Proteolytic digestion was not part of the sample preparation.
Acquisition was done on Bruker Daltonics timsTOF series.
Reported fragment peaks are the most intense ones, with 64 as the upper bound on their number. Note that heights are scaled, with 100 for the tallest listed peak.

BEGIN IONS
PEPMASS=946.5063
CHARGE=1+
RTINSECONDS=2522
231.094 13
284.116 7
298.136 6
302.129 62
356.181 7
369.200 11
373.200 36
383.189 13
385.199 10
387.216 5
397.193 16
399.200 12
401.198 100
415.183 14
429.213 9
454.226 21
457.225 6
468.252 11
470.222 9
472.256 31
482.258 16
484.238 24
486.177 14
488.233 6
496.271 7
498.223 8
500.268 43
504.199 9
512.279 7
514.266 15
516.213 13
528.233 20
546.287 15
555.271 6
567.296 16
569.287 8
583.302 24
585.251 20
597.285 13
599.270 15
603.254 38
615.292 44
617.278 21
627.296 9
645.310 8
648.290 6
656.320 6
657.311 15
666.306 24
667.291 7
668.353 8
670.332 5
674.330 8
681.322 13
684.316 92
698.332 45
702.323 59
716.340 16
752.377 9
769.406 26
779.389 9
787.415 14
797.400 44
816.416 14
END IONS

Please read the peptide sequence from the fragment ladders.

The precursor ion at m/z 946.5063 carries charge 1+, so its neutral mass is 945.499 Da.

b-ion ladder, read starting at the N-terminus, from a single proton (1.007):
b2 231.094: +230.087 = a gap consistent with E + T
b3 302.129: +71.035 = A
b4 401.198: +99.069 = V
b5 500.268: +99.070 = V
b6 615.292: +115.024 = D
b7 702.323: +87.031 = S
The whole peptide (MH+ - H2O) lies 226.17 above the last b ion, matching possibly L/I + L/I

Partial sequence: [gap 230.087]AVVDS[gap 226.17].

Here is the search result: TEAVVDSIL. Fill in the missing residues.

TE weighs 230.090, for the gap of 230.087.
IL weighs 226.168, for the gap of 226.17.
The peptide's calculated mass is 945.502 Da.

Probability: 0.98
Identified fragments: 231.094 (b2), 302.129 (b3), 401.198 (b4), 500.268 (b5), 615.292 (b6), 702.323 (b7), 383.189 (b4-18), 482.258 (b5-18), 597.285 (b6-18), 684.316 (b7-18), 797.400 (b8-18), 373.200 (a4), 674.330 (a7), 385.199 (int AVVD)